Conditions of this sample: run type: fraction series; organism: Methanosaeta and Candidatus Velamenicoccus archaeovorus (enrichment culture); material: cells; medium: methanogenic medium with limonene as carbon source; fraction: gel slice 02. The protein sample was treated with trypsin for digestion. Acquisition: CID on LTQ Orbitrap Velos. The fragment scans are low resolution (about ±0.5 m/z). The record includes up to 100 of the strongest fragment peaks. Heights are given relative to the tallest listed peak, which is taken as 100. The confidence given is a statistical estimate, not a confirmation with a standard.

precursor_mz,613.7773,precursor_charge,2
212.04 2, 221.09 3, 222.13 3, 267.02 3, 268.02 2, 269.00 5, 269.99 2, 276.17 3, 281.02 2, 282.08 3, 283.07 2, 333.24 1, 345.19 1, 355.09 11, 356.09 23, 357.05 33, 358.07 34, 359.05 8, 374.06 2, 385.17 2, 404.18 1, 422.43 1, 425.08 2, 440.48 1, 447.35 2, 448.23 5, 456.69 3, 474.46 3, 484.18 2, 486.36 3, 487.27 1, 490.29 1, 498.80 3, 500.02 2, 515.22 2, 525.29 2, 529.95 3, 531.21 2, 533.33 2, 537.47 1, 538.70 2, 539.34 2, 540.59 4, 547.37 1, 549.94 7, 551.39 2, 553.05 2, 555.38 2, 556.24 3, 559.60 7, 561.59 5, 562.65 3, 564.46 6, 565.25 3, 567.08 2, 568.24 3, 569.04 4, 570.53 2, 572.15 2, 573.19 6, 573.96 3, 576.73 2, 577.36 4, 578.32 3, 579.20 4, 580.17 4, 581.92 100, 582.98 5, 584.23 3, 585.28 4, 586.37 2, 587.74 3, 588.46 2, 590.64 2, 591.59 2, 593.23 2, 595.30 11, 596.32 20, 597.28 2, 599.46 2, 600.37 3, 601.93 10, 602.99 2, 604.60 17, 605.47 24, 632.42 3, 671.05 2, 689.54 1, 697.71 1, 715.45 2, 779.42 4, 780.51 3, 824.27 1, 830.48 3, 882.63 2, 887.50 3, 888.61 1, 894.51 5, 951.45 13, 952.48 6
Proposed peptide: M[Oxidation]KGDM[Oxidation]ASELGR [99%]
PTMs: oxidation on M1 and oxidation on M5; Theoretical neutral mass: 1225.5431 Da; Precursor mass error: -2.5 ppm; Explained intensity: 13%; Backbone bonds with an ion: 5 of 10; Residues the ladder does not order: M1-K2, A6-S7, E8-R11
Interpreted peaks: 276.17 [b2]; 448.23 [b4]; 474.46 [y4]; 577.36 [b5-H2O]; 595.30 [b5]; 604.60 [precursor-H2O 2+]; 632.42 [y6]; 779.42 [y7]; 894.51 [y8]; 951.45 [y9]; 952.48 [y9 iso1]